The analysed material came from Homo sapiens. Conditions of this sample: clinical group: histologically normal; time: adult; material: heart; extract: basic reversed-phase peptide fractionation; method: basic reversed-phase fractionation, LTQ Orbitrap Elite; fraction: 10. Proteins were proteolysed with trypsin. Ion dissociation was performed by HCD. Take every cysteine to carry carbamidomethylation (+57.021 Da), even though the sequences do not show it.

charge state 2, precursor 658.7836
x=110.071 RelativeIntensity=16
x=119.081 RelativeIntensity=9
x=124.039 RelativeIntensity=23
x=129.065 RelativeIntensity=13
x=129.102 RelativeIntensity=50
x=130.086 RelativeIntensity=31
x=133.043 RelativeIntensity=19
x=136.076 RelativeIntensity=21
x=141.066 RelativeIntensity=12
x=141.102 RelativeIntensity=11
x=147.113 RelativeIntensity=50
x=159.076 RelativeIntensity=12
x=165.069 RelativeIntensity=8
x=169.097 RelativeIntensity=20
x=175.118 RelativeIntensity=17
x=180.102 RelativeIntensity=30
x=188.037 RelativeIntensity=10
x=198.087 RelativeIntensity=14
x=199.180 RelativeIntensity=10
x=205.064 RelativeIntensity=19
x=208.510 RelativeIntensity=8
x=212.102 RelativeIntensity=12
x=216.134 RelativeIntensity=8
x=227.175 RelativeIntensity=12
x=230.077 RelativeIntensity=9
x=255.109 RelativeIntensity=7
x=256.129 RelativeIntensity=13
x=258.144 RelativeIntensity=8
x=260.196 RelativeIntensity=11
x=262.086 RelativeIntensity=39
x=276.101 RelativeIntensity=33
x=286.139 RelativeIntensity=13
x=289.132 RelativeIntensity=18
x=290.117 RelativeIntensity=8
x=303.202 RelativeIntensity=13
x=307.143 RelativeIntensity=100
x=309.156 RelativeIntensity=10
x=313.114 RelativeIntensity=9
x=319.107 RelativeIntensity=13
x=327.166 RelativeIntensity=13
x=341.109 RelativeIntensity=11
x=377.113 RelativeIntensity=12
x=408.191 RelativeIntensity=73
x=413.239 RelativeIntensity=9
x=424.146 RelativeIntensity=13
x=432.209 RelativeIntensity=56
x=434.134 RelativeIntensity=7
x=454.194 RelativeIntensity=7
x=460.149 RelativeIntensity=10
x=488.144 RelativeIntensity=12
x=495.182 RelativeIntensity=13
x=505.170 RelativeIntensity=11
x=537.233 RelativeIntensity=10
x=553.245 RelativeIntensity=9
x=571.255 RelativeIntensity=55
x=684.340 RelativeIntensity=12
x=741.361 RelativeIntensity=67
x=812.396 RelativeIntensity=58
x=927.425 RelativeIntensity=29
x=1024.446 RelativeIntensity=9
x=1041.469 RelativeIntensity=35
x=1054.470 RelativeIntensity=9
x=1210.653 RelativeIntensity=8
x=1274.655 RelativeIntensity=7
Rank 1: AGM(ox)NDAGLYTCK [99%]
PTMs: oxidation on M3; Theoretical neutral mass: 1315.5537 Da; Precursor error: -0.8 ppm; Protein match: Titin (TTN, Q8WZ42); Residues: 9239-9250; Protein's organism: Homo sapiens; Precursor neutral mass: 1315.553 Da; Order taken from the database: A1-G2
Fragment annotation: y1 (147.113) | y2 (307.143) | y3 (408.191) | y4 (571.255) | y5 (684.340) | y6 (741.361) | y7 (812.396) | y8 (927.425) | y9 (1041.469) | b2 (129.065) | b3 (276.101) | b5 (505.170) | y1-18 (129.102) | y1-17 (130.086) | y2-18 (289.132) | y2-17 (290.117) | y4-18 (553.245) | y9-17 (1024.446) | b3-64 (212.102) | b5-17 (488.144) | internal GM(ox) (205.064) | internal ND (230.077) | internal M(ox)N (262.086) | internal GM(ox)N (319.107) | internal M(ox)ND (377.113) | internal GM(ox)ND (434.134) | imm C(cam) (133.043) | imm Y (136.076)